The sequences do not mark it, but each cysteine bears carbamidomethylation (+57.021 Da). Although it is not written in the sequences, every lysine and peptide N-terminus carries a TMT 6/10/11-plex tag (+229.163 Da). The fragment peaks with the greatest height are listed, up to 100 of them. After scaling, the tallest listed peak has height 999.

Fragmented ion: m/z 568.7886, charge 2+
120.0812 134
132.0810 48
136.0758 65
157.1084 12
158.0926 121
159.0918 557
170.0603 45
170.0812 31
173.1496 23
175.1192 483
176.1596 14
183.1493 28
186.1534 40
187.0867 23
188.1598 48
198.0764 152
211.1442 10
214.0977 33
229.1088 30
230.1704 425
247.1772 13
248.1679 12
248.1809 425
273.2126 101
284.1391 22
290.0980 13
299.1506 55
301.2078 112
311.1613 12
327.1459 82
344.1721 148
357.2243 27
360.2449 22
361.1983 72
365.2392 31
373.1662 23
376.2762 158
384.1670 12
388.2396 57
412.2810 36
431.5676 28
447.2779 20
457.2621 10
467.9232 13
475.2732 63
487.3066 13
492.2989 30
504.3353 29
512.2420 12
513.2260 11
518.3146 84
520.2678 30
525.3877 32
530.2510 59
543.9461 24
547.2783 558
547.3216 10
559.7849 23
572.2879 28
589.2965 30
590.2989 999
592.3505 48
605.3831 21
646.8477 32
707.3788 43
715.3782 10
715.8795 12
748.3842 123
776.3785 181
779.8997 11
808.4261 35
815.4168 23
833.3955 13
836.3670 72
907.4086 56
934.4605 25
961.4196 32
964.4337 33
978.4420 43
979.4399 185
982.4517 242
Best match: ASSDWWR
Chance of being right: 0.99
Formula: C49[13C]4H74N13[15N]O14 | Precursor error: +1.1 ppm | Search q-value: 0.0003 | Protein: Rho GTPase-activating protein 4 (ARHGAP4, P98171) | Species: Homo sapiens | Observed mass: 1135.563 Da
Identified fragments:
y1-H2O	157.1084
y1-NH3	158.0926
W immonium	159.0918
y1	175.1192
whole tag	230.1704
a1	273.2126
internal-SSD	290.0980
b1	301.2078
y2-NH3	344.1721
a2	360.2449
y2	361.1983
internal-WW	373.1662
b2	388.2396
a3	447.2779
b3-H2O	457.2621
b3	475.2732
y3-NH3	530.2510
y3	547.2783
prec-H2O++	559.7849
b4-H2O	572.2879
b4	590.2989
a5	748.3842
b5	776.3785
y6	836.3670

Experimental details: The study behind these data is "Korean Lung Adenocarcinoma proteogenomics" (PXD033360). The biological material was derived from Homo sapiens. The sample: material: lung tissue; clinical group: never-smoker lung adenocarcinoma without EGFR or ALK alteration; extract: tryptic peptides, high-pH reversed-phase fraction, global proteome; fraction: 21. Protease for the digest: trypsin. Recorded with HCD fragmentation (instrument: Q Exactive).